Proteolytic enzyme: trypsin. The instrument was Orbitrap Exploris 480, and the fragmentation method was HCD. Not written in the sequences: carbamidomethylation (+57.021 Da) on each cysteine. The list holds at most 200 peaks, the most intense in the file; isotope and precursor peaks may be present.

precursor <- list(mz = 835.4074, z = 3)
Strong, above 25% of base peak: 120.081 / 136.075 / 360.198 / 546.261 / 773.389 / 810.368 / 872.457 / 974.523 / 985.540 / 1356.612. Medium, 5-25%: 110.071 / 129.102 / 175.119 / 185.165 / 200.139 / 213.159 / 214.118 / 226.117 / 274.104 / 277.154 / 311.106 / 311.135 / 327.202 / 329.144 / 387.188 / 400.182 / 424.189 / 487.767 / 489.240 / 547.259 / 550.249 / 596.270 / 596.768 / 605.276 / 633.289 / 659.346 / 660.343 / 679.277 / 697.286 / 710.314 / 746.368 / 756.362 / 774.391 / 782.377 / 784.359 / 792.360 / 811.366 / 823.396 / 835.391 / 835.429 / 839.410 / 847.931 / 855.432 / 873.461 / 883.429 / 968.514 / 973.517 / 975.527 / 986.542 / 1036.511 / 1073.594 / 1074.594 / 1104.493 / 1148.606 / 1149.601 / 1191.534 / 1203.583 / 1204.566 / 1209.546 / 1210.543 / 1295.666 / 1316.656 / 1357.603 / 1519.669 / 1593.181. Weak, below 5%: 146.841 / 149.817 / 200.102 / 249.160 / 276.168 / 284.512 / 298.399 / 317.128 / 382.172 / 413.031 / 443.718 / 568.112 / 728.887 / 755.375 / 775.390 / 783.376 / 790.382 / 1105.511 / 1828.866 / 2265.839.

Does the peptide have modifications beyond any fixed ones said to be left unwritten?
Yes, this peptide has oxidation on M6.

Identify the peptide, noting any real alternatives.
TGDLYM[+15.9949]IPSGSAFYLVNIGEGQR
P(correct): 0.99

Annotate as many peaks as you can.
[(773.389, "y7"), (546.261, "y5"), (136.075, "imm Y"), (120.081, "imm F"), (872.457, "y8"), (985.540, "y9"), (810.368, "b7"), (1356.612, "b13"), (360.198, "y3"), (774.391, "y7 iso1"), (697.286, "b6"), (659.346, "y6"), (1148.606, "y10"), (1209.546, "b12"), (175.119, "y1"), (873.461, "y8 iso1"), (986.542, "y9 iso1"), (1519.669, "b14"), (1149.601, "y10 iso1"), (782.377, "a7"), (489.240, "y4"), (792.360, "b7-18"), (679.277, "b6-18"), (213.159, "int. LV"), (274.104, "b3"), (185.165, "int. LV-28"), (811.366, "b7 iso1"), (855.432, "y8-17"), (746.368, "b7-64"), (1295.666, "y11"), (327.202, "int. LVN"), (1210.543, "b12 iso1"), (400.182, "int. PSGSA"), (550.249, "b5"), (1191.534, "b12-18"), (839.410, "y16-17(2+)"), (329.144, "int. PSGS"), (311.106, "int. YM[+15.9949]"), (968.514, "y9-17"), (633.289, "b6-64"), (756.362, "y7-17"), (387.188, "b4"), (214.118, "int. VN"), (277.154, "int. LY"), (424.189, "int. LYM[+15.9949]"), (847.931, "y16(2+)"), (755.375, "y7-18"), (249.160, "int. LY-28"), (783.376, "a7 iso1"), (775.390, "y7 iso2"), (382.172, "int. AFY")]

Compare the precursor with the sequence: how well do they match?
Error in ppm: -2.0 (calculated m/z 835.4091).

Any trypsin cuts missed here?
Missed sites: 0.

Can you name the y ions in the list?
y1, y3, y4, y5, y6, y7, y8, y9, y10, y11 and y16.

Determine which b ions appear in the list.
b3, b4, b5, b6, b7, b12, b13 and b14.